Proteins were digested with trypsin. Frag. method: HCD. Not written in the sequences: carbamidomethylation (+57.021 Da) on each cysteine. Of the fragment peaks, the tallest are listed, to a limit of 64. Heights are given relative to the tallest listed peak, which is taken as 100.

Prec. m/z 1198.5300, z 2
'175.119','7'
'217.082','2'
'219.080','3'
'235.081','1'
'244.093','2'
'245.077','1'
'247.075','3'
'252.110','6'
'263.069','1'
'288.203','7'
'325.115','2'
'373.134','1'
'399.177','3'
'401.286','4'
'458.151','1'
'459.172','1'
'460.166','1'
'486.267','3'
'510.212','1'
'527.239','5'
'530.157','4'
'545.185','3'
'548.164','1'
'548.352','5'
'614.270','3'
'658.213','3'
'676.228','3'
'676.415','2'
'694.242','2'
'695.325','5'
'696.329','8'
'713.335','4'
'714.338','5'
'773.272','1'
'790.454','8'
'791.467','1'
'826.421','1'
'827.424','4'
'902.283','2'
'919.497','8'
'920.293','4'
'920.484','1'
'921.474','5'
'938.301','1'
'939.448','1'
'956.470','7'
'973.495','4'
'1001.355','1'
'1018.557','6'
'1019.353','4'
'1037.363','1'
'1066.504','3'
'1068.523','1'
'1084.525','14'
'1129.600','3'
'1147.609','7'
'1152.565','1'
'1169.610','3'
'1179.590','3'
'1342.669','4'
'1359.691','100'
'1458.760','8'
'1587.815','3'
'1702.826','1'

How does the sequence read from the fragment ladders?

From precursor m/z 1198.5300 and charge 2+, the neutral mass comes to 2395.045 Da.

y ladder from the C-terminus, baseline water + proton = 19.018:
y1 175.119: +156.101 = R
y2 288.203: +113.084 = L/I
y3 401.286: +113.083 = L/I
y4 548.352: +147.066 = F
y5 676.415: +128.063 = Q
y6 790.454: +114.039 = N
y7 919.497: +129.043 = E
y8 1018.557: +99.060 = V
y9 1147.609: +129.052 = E
y11 1359.691: +212.082 = perhaps D + P (order unknown)
y12 1458.760: +99.069 = V
y13 1587.815: +129.055 = E
y14 1702.826: +115.011 = D
Whole peptide (MH+) minus the last y ion: 693.23 = a gap of unknown composition

Take a proton (1.007) as the start and read the b series from the N-terminus:
b2 263.069: +262.062 = perhaps D + M(+15.99), or M + M (order unknown)
b ion 694.242: +431.173 = a gap of unknown composition
b ion 938.301: +244.059 = perhaps D + E (order unknown)
b ion 1037.363: +99.062 = V

Sequence with mass gaps: <gap 262.062><gap 431.173>DEV<gap 212.082>EVENQFLLR. Each L may be isoleucine.

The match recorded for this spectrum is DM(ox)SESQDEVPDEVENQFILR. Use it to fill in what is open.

Gap 262.062 -> DM(ox) (262.062)
Gap 431.173 -> SESQ (431.165)
Gap 212.082 -> PD (212.080)
Whole peptide: calculated 2395.049 Da, measured 2395.045.

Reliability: high
Ions assigned: [(175.119, "y1"), (217.082, "int. SE"), (244.093, "int. QD"), (245.077, "int. DE"), (263.069, "b2"), (288.203, "y2"), (373.134, "int. QDE"), (401.286, "y3"), (460.166, "int. ESQD"), (548.164, "b5-H2O"), (548.352, "y4"), (676.228, "b6-H2O"), (676.415, "y5"), (694.242, "b6"), (790.454, "y6"), (919.497, "y7"), (920.293, "b8-H2O"), (938.301, "b8"), (1018.557, "y8"), (1019.353, "b9-H2O"), (1037.363, "b9"), (1129.600, "y9-H2O"), (1147.609, "y9"), (1342.669, "y11-NH3"), (1359.691, "y11"), (1458.760, "y12"), (1587.815, "y13"), (1702.826, "y14")]